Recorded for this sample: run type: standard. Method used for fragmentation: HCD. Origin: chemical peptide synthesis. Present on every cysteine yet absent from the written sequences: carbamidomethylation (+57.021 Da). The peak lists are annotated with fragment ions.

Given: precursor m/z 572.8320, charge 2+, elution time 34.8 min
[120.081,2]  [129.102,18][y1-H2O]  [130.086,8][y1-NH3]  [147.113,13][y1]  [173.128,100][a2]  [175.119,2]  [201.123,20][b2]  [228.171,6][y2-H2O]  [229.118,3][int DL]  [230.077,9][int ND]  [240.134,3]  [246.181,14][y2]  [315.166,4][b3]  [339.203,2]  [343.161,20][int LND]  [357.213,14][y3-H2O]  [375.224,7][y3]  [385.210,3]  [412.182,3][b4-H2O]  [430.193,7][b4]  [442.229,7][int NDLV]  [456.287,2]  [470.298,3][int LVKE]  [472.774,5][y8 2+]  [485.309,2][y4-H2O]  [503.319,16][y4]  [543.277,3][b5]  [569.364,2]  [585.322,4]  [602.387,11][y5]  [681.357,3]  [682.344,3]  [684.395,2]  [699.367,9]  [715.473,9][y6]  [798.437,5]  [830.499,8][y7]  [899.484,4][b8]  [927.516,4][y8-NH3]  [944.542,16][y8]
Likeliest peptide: SLNDLVKEVK, probability 0.99
Precursor mass error: -0.4 ppm; Matched intensity: 89%; Backbone bonds with an ion: 8 of 9